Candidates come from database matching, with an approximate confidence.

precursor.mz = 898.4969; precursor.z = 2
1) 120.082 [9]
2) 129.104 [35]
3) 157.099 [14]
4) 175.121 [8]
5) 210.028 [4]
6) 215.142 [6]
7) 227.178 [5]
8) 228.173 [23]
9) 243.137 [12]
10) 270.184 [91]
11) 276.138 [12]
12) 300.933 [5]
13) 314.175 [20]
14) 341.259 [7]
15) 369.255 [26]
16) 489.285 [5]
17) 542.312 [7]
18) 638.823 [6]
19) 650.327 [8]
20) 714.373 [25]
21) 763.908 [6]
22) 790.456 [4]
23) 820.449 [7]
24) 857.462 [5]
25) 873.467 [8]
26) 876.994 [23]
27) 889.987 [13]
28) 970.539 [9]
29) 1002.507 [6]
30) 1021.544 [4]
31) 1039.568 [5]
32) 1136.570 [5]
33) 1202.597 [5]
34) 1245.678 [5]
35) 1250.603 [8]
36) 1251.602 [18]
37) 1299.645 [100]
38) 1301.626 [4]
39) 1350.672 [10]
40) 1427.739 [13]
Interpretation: [+43.0058]-ILVKPAEEGSGVAAGGAAR
Confidence: outside chance
Also possible: n/a
Neutral mass: 1794.979 Da
Annotation: a1 at 129.104; b1 at 157.099; y1 at 175.121; VK internal at 228.173; b2 at 270.184; a3 at 341.259; b3 at 369.255; y15++ at 650.327; y16++ at 714.373; y17++ at 763.908; y18++ at 820.449; y11 at 873.467; precursor-NH3++ at 889.987; y12 at 1002.507; y14 at 1202.597; y15 at 1299.645; y16 at 1427.739

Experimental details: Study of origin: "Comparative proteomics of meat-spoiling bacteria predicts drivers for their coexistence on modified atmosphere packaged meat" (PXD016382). Experimental condition: material: bacterial cells; medium: meat simulation medium; time: exponential growth phase. Protein cleavage by trypsin. Spectra were acquired by HCD fragmentation; the instrument was Q Exactive HF-X.